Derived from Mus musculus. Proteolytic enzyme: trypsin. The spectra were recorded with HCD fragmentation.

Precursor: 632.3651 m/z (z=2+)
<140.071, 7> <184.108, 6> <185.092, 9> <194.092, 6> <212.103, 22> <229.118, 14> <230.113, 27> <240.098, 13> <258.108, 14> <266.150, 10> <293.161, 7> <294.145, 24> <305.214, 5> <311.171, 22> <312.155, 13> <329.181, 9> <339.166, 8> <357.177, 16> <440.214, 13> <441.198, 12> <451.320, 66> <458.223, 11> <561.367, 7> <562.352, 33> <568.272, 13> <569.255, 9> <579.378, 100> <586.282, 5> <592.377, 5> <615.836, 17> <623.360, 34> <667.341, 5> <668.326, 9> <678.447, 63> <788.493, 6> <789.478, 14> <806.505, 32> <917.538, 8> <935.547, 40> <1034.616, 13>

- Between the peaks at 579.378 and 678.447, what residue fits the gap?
  Observed difference: 99.069. Matching residue: valine (V). Residue mass: 99.068.

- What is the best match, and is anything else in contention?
  QTVEQVQK(tmtpro), probability 99%

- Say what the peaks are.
  y1 +K(tmtpro) (451.320), y2 +Q (579.378), y3 +V (678.447), y4 +Q (806.505), y5 +E (935.547), y6 +V (1034.616), b2 +QT (230.113), b3 +V (329.181), b4 +E (458.223), b5 +Q (586.282), y2-H2O (561.367), y2-NH3 (562.352), y4-H2O (788.493), y4-NH3 (789.478), y5-H2O (917.538), b2-H2O (212.103), b3-H2O (311.171), b3-NH3 (312.155), b4-H2O (440.214), b4-NH3 (441.198), b5-H2O (568.272), b5-NH3 (569.255), b6-H2O (667.341), b6-NH3 (668.326), parent-H2O++ (623.360), int. VE (229.118), int. EQ-H2O (240.098), int. EQ (258.108), int. VEQ-H2O (339.166), int. VEQ (357.177), intact tag (305.214)

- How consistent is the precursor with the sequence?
  Calculation gives m/z 632.3650, hence an error of +0.1 ppm.